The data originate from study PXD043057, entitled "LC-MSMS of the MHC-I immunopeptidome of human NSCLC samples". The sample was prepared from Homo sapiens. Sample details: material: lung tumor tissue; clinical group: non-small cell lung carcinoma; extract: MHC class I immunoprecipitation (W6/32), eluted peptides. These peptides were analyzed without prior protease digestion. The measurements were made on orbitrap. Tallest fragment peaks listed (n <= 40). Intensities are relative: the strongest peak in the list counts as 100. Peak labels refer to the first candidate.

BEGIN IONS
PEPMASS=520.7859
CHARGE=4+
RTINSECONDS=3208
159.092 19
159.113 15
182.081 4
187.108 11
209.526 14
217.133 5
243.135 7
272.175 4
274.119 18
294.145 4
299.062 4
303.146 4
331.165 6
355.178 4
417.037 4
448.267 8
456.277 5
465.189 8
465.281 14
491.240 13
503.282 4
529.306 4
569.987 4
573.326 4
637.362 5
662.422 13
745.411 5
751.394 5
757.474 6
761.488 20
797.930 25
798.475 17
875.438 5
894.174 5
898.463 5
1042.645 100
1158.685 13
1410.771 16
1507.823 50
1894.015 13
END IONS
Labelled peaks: 159.092 = imm W, 159.113 = a2, 187.108 = b2, 274.119 = int. SW, 355.178 = b3-18, 503.282 = y14^3+, 569.987 = y16^3+, 637.362 = y12^2+, 662.422 = y6, 745.411 = y14-18^2+, 761.488 = y7, 797.930 = y15^2+, 1158.685 = y11, 1410.771 = y13, 1507.823 = y14, 1894.015 = y17
Proposed peptide: VSWLSPHDPNSVVTKSAKK
Posterior probability: 99%
Modified residues: none
Mass error: +1.5 ppm
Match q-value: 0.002
Protein's organism: Homo sapiens
Residues the ladder does not order: V1-S2, P9-V12, T14-K19